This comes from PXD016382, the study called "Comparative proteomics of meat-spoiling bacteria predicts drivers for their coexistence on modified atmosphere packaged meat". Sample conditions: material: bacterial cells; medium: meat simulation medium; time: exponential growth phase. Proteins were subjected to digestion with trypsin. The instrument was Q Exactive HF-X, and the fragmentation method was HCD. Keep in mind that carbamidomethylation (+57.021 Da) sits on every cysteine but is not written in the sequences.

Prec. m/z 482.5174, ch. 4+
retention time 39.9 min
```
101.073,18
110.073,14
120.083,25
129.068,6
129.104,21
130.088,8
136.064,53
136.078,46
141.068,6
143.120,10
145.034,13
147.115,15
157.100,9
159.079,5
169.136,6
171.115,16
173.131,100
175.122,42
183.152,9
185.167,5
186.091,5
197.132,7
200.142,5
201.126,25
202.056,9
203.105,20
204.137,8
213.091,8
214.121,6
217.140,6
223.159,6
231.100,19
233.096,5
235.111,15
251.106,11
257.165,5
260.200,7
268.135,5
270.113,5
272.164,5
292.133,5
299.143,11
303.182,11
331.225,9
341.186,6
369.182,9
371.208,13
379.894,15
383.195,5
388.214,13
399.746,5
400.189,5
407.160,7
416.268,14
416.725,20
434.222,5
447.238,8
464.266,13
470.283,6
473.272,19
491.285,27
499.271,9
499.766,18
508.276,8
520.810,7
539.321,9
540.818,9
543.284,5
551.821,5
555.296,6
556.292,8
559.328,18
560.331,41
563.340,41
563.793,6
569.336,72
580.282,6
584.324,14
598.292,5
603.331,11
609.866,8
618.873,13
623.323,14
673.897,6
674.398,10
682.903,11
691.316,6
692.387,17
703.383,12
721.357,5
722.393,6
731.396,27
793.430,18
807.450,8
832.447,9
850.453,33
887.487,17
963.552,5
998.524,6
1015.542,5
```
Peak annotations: Q immonium (101.073), a2 (129.104), Y immonium (136.078), b2 (157.100), y1 (175.122), int(GGA) (186.091), b3 (214.121), y2 (331.225), y9+++ (379.894), y6++ (399.746), b5 (400.189), int(N[Deamidated]YQ) (407.160), y7++ (464.266), y8++ (520.810), y9-H2O++ (560.331), y9++ (569.336), y10-H2O++ (609.866), y10++ (618.873), y11-H2O++ (673.897), y11-H2O++ M+1 (674.398), y11++ (682.903), b7 (691.316)
Leading candidate: VGGAN[Deamidated]YQVPIEVRPDRR
Posterior probability: 95%
Also possible: none in contention
Calculated monoisotopic mass: 1926.0072 Da; Explained intensity: 27%; Backbone bonds with an ion: 11 of 16; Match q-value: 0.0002; Protein match: Small ribosomal subunit protein uS7 (rpsG, A0A1D2LJ94); Position in protein: 80-96